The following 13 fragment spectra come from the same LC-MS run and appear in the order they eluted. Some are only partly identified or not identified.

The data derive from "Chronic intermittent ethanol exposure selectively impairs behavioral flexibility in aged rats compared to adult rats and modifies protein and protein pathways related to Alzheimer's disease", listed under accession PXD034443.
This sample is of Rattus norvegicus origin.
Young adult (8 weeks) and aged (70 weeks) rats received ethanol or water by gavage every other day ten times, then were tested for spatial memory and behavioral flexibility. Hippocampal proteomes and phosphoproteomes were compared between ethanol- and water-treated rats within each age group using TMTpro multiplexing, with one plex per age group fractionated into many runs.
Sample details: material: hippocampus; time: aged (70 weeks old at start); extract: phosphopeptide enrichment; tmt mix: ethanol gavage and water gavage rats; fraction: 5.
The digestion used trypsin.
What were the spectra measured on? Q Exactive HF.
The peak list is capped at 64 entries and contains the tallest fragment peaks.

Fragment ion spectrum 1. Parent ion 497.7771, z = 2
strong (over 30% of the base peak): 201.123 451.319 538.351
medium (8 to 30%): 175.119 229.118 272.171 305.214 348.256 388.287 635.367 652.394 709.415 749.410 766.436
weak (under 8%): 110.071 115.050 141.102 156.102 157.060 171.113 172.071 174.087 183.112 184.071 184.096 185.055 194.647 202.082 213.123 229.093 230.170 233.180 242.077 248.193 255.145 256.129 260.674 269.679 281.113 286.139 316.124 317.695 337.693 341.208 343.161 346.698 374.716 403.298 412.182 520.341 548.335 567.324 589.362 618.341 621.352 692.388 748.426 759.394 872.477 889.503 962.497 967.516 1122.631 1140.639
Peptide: DLGGNSK[+304.2071]
Match confidence: 98%
Chemical formula: C35[13C]7H72N10[15N]2O15; Error: -1.9 ppm; Intensity explained: 69%; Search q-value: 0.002; Taxon: Rattus norvegicus; Neutral mass: 993.540 Da
Peak assignments: a2 201.123 | y2 538.351 | y1 451.319 | y5 766.436 | b2 229.118 | y5-NH3 749.410 | y3-NH3 635.367 | y3 652.394 | y4 709.415 | cleaved tag 305.214 | internal GG 115.050 | b3 286.139 | internal GGN 229.093 | y2-H2O 520.341 | y4-NH3 692.388 | b4 343.161 | internal GN 172.071 | internal NS 202.082 | internal GGNS 316.124 | y5-H2O 2+ 374.716 | y4-NH3 2+ 346.698 | internal NS-H2O 184.071 | y5-H2O 748.426 | internal NS-CO 174.087 | internal LG 171.113

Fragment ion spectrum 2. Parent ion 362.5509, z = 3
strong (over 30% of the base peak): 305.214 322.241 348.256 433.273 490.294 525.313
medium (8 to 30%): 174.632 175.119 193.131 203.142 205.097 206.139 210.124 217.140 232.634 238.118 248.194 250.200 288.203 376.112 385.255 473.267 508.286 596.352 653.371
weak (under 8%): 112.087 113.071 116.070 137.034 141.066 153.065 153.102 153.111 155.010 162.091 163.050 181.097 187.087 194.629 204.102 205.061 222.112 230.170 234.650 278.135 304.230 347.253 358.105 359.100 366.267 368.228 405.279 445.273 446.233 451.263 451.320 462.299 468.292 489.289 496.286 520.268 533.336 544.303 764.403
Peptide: [+304.2071]-QGAGT[-18.0106]PLR
Match confidence: 90%
Chemical formula: C41[13C]7H81N13[15N]2O13; Error: -0.5 ppm; Intensity explained: 55%; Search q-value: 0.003; Neutral mass: 1084.631 Da
Peak assignments: y5 525.313 | b2 490.294 | b1 433.273 | cleaved tag 305.214 | y1 175.119 | y7 653.371 | y3 385.255 | y6 596.352 | b2-NH3 473.267 | y2 288.203 | y3 2+ 193.131 | internal GT[-18.0106]P 238.118 | y5-NH3 508.286 | y3-NH3 368.228 | internal T[-18.0106]P 181.097 | y4-NH3 451.263 | internal GT[-18.0106] 141.066 | a1 405.279 | y4 2+ 234.650 | y4 468.292 | a3 533.336 | a2 462.299 | internal T[-18.0106]P-CO 153.102 | b3-NH3 544.303 | internal GT[-18.0106]-CO 113.071 | imm R-NH3 112.087

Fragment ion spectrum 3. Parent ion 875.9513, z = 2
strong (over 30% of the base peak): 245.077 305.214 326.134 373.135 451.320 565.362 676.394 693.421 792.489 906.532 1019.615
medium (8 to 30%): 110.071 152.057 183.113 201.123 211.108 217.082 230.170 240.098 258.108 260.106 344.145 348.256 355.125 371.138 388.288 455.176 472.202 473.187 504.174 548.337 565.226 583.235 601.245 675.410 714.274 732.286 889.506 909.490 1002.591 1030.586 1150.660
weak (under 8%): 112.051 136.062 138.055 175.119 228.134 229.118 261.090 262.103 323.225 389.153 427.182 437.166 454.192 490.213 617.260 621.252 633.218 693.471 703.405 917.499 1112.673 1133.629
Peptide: EVDEQMLNVQNK[+304.2071]
Match confidence: 99%
Chemical formula: C67[13C]7H124N18[15N]2O26S; Error: -0.7 ppm; Intensity explained: 78%; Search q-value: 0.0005; Neutral mass: 1749.888 Da
Peak assignments: y3 693.421 | y5 906.532 | y1 451.320 | y2 565.362 | y4 792.489 | internal DE 245.077 | y6 1019.615 | y3-NH3 676.394 | internal DEQ 373.135 | cleaved tag 305.214 | b3-H2O 326.134 | internal EQ 258.108 | b6 732.286 | b5 601.245 | y3-H2O 675.410 | y7 1150.660 | b4-H2O 455.176 | internal DEQ-H2O 355.125 | b6-H2O 714.274 | y5-NH3 889.506 | internal VDEQ 472.202 | b2-H2O 211.108 | b5-H2O 583.235 | a2 201.123 | internal EQ-H2O 240.098 | internal DEQM 504.174 | b4 473.187 | y2-NH3 548.337 | y6-NH3 1002.591 | internal DE-CO 217.082 | b3 344.145 | internal QM 260.106 | b2 229.118 | internal LN 228.134 | y7-NH3 1133.629

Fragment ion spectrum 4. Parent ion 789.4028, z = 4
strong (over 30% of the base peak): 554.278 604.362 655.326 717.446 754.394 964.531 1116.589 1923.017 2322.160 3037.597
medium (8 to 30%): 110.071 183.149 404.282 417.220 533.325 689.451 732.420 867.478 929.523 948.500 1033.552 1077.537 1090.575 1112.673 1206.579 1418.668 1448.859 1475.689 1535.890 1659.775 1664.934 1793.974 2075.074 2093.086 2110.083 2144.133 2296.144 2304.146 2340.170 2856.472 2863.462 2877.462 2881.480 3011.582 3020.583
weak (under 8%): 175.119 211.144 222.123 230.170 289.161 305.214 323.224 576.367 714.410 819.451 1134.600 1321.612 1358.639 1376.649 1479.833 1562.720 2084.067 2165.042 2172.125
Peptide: [+304.2071]-VEAIPN[+0.9840]SK[+304.2071]SEEETS[+79.9663]PLVTHQNR
Match confidence: 90%
Chemical formula: C119[13C]14H219N32[15N]4O49P; Error: -0.6 ppm; Intensity explained: 62%; Taxon: Rattus norvegicus; Neutral mass: 3153.582 Da
Peak assignments: b3 604.362 | b4 717.446 | y5 655.326 | y6 754.394 | y8 964.531 | b12 1923.017 | y4 554.278 | b2 533.325 | b14-H3PO4 2093.086 | b11 1793.974 | y7 867.478 | b8 1448.859 | b10 1664.934 | y9-H3PO4 1033.552 | y3 417.220 | b1 404.282 | internal PN[+0.9840]SK[+304.2071] 732.420 | y18-H3PO4 2340.170 | a4 689.451 | internal IP-CO 183.149 | b6 929.523 | imm H 110.071 | b9 1535.890 | internal PN[+0.9840]SK[+304.2071]SE 948.500 | cleaved tag 305.214 | y1 175.119 | internal PN[+0.9840]SK[+304.2071]S 819.451 | internal IP 211.144 | y2 289.161 | y10-H3PO4 1134.600 | a3 576.367

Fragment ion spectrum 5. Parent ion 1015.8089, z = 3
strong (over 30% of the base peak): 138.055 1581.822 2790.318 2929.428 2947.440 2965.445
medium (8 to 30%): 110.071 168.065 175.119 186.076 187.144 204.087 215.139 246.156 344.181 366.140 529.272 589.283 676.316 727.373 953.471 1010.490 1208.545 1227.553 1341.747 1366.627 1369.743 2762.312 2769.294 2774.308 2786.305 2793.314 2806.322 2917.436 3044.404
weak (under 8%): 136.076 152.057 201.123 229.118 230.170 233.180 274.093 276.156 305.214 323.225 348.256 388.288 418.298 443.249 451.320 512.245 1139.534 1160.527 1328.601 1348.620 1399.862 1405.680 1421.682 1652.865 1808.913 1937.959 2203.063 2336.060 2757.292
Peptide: [+304.2071]-IVERPYSGYPDASS[+79.9663]EGPEPTPGEAR
Match confidence: 55%
Competing matches: [+304.2071]-IVERPYSGYPDAS[+79.9663]SEGPEPTPGEAR 40%
These differ only in where the modification sits.
Taxon: Rattus norvegicus; Neutral mass: 3044.405 Da
Peak assignments, taking the likeliest candidate: b11 1581.822 | y7 727.373 | y10 1010.490 | b9 1369.743 | y14-H3PO4 1366.627 | y1 175.119 | y5 529.272 | a9 1341.747 | y9 953.471 | y2 246.156 | b19 2+ 1208.545 | b12 1652.865 | cleaved tag 305.214 | y11 1139.534 | b14-H3PO4 1808.913 | y5-NH3 512.245 | imm Y 136.076 | b15-H3PO4 1937.959 | b1 418.298

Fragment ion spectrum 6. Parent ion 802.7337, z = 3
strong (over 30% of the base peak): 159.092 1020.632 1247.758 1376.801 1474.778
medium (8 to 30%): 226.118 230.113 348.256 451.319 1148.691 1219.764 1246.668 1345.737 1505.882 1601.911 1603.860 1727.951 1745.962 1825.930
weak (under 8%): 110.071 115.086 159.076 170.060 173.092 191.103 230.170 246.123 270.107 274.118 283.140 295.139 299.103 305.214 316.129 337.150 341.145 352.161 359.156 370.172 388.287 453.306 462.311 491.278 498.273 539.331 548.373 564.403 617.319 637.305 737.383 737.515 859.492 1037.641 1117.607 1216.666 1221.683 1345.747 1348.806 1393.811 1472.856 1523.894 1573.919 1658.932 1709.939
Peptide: [+304.2071]-K[+304.2071]VSN[+0.9840]GAVEPQGS[+79.9663]WEGTA
Match confidence: 45%
Competing matches: [+304.2071]-K[+304.2071]VSNGAVEPQ[+0.9840]GS[+79.9663]WEGTA 20%
Neutral mass: 2405.179 Da
Peak assignments, taking the likeliest candidate: b8-H2O 1376.801 | imm W 159.092 | b7-H2O 1247.758 | b4-H2O 1020.632 | b6-H2O 1148.691 | internal PQ 226.118 | b10-H2O 1601.911 | b12-H3PO4 1745.962 | b12-H2O 1825.930 | y3-H2O 230.113 | b11-H2O 1658.932 | internal GT 159.076 | cleaved tag 305.214 | b1 737.515 | internal PQG 283.140 | y2 191.103 | internal WE 316.129 | b5-H2O 2+ 539.331 | b3-H2O 2+ 453.306 | y4-H2O 359.156 | y2-H2O 173.092 | b3 2+ 462.311

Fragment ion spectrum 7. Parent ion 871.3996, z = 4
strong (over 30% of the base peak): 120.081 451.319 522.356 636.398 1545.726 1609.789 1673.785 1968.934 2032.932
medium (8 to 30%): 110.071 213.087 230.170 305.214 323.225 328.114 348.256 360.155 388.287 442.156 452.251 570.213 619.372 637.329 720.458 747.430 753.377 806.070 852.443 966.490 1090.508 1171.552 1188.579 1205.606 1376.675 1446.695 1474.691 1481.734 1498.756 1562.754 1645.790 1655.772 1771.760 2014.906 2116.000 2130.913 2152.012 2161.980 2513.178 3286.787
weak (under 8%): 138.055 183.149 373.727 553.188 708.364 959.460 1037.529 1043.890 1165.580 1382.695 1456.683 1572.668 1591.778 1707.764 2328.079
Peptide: [+304.2071]-M[+15.9949]GQAGSTIS[+79.9663]N[+0.9840]SHAQPFDFPDDNQNAK[+304.2071]
Match confidence: 90%
Chemical formula: C132[13C]14H223N36[15N]4O54PS; Error: -1.4 ppm; Intensity explained: 65%; Taxon: Rattus norvegicus; Neutral mass: 3481.569 Da
Peak assignments: b14-H3PO4 1673.785 | y1 451.319 | b17-H3PO4 2032.932 | y2 522.356 | y3 636.398 | b13-H3PO4 1545.726 | imm F 120.081 | b18-H3PO4 2+ 1090.508 | b14 1771.760 | y8-NH3 1188.579 | imm H 110.071 | internal PFD 360.155 | y8 1205.606 | b12-H3PO4 1474.691 | b17 2130.913 | y4-NH3 747.430 | cleaved tag 305.214 | internal PDD 328.114 | internal PDDN 442.156 | y3-NH3 619.372 | b3 637.329 | internal PD 213.087 | internal PDDNQ 570.213 | b1 452.251 | b14-CH4SO 1707.764 | b4 708.364 | b12 1572.668 | b16-H3PO4 2+ 959.460

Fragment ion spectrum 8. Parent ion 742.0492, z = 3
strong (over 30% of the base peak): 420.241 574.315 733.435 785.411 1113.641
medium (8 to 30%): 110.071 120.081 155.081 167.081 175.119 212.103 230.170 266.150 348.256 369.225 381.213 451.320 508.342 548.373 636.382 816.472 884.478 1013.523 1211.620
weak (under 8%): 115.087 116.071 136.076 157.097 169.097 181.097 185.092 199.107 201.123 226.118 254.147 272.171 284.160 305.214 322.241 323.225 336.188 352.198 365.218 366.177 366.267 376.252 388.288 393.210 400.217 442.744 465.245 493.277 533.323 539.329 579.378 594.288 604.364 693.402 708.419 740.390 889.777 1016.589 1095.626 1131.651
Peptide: [+304.2071]-DPGPNVEPSIT[+79.9663]PPAVPPR
Match confidence: 98%
Chemical formula: C90[13C]7H156N23[15N]2O32P; Error: -0.2 ppm; Intensity explained: 70%; Neutral mass: 2223.126 Da; Specificity: one end was not made by the enzyme
Peak assignments: y7 733.435 | b3 574.315 | b1 420.241 | y11-H3PO4 1113.641 | b5 785.411 | y3 369.225 | y11 1211.620 | b7 1013.523 | y8-H3PO4 816.472 | internal PN 212.103 | y6 636.382 | y1 175.119 | internal PS-H2O 167.081 | internal PPA 266.150 | b6 884.478 | internal PG 155.081 | cleaved tag 305.214 | internal PS 185.092 | internal PGPN 366.177 | internal PGPNV 465.245 | y2 272.171 | y10-H3PO4 1016.589 | internal PPAV 365.218 | internal PS-CO 157.097 | y5 539.329 | internal PA 169.097 | y3-NH3 352.198 | internal SI 201.123 | internal PGPNVE 594.288

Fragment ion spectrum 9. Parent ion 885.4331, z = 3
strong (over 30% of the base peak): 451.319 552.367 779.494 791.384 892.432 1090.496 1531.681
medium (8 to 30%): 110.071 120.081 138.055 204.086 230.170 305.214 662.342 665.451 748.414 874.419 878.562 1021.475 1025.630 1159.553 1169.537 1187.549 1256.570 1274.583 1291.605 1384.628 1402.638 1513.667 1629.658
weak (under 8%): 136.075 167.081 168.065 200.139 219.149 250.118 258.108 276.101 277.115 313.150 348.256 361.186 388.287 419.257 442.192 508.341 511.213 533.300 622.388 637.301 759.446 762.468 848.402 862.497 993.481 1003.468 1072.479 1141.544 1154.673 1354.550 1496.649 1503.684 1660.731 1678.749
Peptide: [+304.2071]-NNEETES[+79.9663]PSQEFVNITK[+304.2071]
Match confidence: 98%
Chemical formula: C98[13C]14H179N24[15N]4O43P; Error: +0.2 ppm; Intensity explained: 71%; Taxon: Rattus norvegicus; Neutral mass: 2653.277 Da; Specificity: one end was not made by the enzyme
Peak assignments: y2 552.367 | y4 779.494 | b7-H3PO4 1090.496 | b11-H3PO4 1531.681 | b4 791.384 | y1 451.319 | b5 892.432 | b6 1021.475 | y3 665.451 | y5 878.562 | b10-H3PO4 1402.638 | b9-H3PO4 1274.583 | b3 662.342 | y6 1025.630 | imm F 120.081 | b11 1629.658 | b5-H2O 874.419 | cleaved tag 305.214 | b8-H3PO4 1187.549 | internal QE 258.108 | y4-NH3 762.468 | b9-H2O 1354.550 | internal PSQE 442.192 | y7 1154.673 | b12-H3PO4 1678.749 | b2 533.300 | b1 419.257 | b6-H2O 1003.468 | internal FVN 361.186 | a6 993.481 | internal PSQ 313.150

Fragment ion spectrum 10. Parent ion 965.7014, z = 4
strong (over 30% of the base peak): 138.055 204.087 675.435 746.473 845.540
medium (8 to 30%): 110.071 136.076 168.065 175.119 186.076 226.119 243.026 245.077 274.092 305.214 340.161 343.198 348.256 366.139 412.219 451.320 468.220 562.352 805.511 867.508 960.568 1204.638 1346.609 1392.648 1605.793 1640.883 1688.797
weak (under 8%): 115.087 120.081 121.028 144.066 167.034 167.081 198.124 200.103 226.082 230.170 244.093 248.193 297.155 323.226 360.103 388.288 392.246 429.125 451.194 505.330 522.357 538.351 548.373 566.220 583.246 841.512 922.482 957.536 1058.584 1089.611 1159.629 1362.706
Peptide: [+304.2071]-SLGLAVDEDSAQDPQNQPQASQDQNSHALS[+79.9663]PQV at M+1
Match confidence: 85%
Chemical formula: C150[13C]7H250N45[15N]2O64P; Intensity explained: 53%; Taxon: Rattus norvegicus; Neutral mass: 3858.776 Da (M+1 peak)
Peak assignments: b5 746.473 | b4 675.435 | b6 845.540 | internal PQ 226.119 | b7 960.568 | b3 562.352 | y16-H3PO4 1688.797 | internal PQNQ 468.220 | y3 343.198 | internal DE 245.077 | cleaved tag 305.214 | y4-H3PO4 412.219 | internal PQN 340.161 | b9 1204.638 | b13 1605.793 | imm H 110.071 | y13-H3PO4 1392.648 | b11 1362.706 | b2 505.330 | b1 392.246 | internal QD 244.093 | b8 1089.611 | y8-NH3 2+ 451.194 | internal DED 360.103 | internal PQ-CO 198.124 | internal AQ 200.103 | internal PQA 297.155

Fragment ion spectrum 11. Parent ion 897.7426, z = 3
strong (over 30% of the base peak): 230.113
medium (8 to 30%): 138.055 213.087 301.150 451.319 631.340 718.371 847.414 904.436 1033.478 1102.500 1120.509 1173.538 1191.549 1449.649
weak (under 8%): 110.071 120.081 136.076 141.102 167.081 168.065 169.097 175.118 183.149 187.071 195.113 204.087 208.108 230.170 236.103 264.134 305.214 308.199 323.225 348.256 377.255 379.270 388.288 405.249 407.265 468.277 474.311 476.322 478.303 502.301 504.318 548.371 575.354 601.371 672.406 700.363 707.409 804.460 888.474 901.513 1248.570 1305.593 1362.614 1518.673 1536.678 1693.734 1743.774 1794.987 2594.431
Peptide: [+304.2071]-YYSEGESAGGGSSSS[+79.9663]PPPPLVAPN
Match confidence: 85%
Competing matches: [+304.2071]-YYSEGESAGGGSSS[+79.9663]SPPPPLVAPN 10%
These differ only in where the modification sits.
Chemical formula: C108[13C]7H173N26[15N]2O44P; Error: -0.5 ppm; Intensity explained: 73%; Taxon: Rattus norvegicus; Neutral mass: 2690.206 Da; Specificity: one end was not made by the enzyme
Peak assignments, taking the likeliest candidate: y2 230.113 | b4 847.414 | b6 1033.478 | y3 301.150 | y2-NH3 213.087 | b5 904.436 | b7 1120.509 | b2 631.340 | b8-H2O 1173.538 | b8 1191.549 | b12 1449.649 | b3 718.371 | b7-H2O 1102.500 | cleaved tag 305.214 | y9 901.513 | internal PPLVA 478.303 | b11 1362.614 | internal PPLV 407.265 | b1 468.277 | b13 1536.678 | imm Y 136.076 | internal PPPPLV 601.371 | b9 1248.570 | internal PPPLVA 575.354 | internal PPPL 405.249 | b13-H2O 1518.673 | internal PPPLV 504.318 | y7 707.409 | internal PPL 308.199 | internal AP 169.097 | internal AP-CO 141.102 | internal PPPPL 502.301 | b10 1305.593 | internal EG 187.071 | y8 804.460 | internal PP 195.113 | b3-H2O 700.363

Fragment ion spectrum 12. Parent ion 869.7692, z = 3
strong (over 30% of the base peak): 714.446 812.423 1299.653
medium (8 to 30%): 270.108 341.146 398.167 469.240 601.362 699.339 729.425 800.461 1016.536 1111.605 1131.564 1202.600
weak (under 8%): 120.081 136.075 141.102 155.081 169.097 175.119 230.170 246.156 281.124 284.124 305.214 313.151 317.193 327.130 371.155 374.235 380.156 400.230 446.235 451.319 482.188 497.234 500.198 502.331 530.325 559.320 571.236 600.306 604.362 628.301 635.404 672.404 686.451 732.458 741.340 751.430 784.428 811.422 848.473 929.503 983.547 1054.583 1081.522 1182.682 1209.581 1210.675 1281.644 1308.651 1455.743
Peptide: [+304.2071]-S[+79.9663]GVALPGN[+0.9840]AGVPADSEAGLLEAAR
Match confidence: 90%
Chemical formula: C102[13C]7H181N28[15N]2O41P; Error: -2.1 ppm; Intensity explained: 88%; Taxon: Rattus norvegicus; Neutral mass: 2606.286 Da
Peak assignments: y13 1299.653 | b5 812.423 | b5-H3PO4 714.446 | internal PGN[+0.9840] 270.108 | y10 1016.536 | b4 699.339 | y8 800.461 | internal PGN[+0.9840]AG 398.167 | y11 1131.564 | b4-H3PO4 601.362 | y12 1202.600 | y7 729.425 | internal PGN[+0.9840]A 341.146 | b10-H3PO4 1111.605 | internal PAD 284.124 | internal PA-CO 141.102 | b3 628.301 | y1 175.119 | y9 929.503 | a5 784.428 | b11-H3PO4 1210.675 | b3-H3PO4 530.325 | y3 317.193 | internal PA 169.097 | b10 1209.581 | y5 559.320 | y13-H2O 1281.644 | y15 1455.743 | internal PGN[+0.9840]AGV 497.234 | b8-H3PO4 983.547 | b11 1308.651 | y4 446.235 | b8 1081.522 | y6 672.404 | cleaved tag 305.214 | internal PADSE 500.198 | internal PADSEA 571.236 | internal PADS 371.155 | b9-H3PO4 1054.583 | a3 600.306 | internal PG 155.081 | y2 246.156

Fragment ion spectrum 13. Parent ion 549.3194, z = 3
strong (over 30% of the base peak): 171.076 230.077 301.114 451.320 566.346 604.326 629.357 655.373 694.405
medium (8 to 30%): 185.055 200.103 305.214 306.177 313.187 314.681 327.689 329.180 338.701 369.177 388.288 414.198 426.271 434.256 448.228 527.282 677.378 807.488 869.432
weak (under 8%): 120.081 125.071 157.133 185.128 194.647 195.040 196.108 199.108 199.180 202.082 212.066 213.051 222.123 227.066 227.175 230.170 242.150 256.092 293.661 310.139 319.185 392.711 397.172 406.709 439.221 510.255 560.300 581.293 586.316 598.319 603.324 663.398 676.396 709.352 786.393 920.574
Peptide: DNALLAQLIQDK[+304.2071]
Match confidence: 99%
Chemical formula: C66[13C]7H125N17[15N]2O23; Error: -0.5 ppm; Intensity explained: 44%; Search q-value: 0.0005; Taxon: Rattus norvegicus; Neutral mass: 1644.936 Da
Peak assignments: b2 230.077 | y3 694.405 | y1 451.320 | y2 566.346 | b3 301.114 | internal LAQ 313.187 | y3-NH3 677.378 | b4 414.198 | cleaved tag 305.214 | b5 527.282 | y3-H2O 2+ 338.701 | y4 807.488 | internal LLAQ 426.271 | b4-NH3 397.172 | a2 202.082 | b6 598.319 | b2-H2O 212.066 | y3-H2O 676.396 | b2-NH3 213.051 | b6-NH3 581.293 | y5 920.574 | b5-NH3 510.255 | b7-NH3 709.352